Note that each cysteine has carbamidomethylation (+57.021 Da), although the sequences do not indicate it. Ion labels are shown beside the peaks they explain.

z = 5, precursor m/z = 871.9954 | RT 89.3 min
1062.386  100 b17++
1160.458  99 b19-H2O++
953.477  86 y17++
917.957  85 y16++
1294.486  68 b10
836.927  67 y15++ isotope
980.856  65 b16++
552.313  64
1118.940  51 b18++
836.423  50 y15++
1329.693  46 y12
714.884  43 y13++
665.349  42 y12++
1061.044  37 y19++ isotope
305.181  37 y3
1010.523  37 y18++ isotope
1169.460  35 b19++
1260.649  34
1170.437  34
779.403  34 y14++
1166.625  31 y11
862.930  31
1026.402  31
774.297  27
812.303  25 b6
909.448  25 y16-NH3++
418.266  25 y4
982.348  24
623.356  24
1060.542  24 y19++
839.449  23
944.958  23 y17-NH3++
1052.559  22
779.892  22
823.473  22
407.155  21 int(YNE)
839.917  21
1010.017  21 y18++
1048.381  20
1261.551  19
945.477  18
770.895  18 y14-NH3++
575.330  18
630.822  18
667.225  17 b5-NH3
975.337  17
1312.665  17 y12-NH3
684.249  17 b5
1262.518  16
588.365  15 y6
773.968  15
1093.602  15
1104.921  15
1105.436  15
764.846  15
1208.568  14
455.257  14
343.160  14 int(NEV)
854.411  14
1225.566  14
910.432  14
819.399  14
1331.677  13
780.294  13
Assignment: MHDNWQYGFDPHDDSDYLTIAYNEVYNNVNHGIIASK
Reliability: strong, 90%
Elemental formula: C194H271N51O63S
Calculated mass: 4354.9290 Da
Precursor error: +2.7 ppm
Share of listed intensity explained: 65%
Bonds covered: 17 of 36
Source protein: Mannuronan C-5-epimerase 4 (MEP4, D8LC73)
Residues: 665-701

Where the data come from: The sample under study is from Ectocarpus siliculosus. The proteins were cleaved with trypsin. These are HCD spectra acquired on Q Exactive HF-X.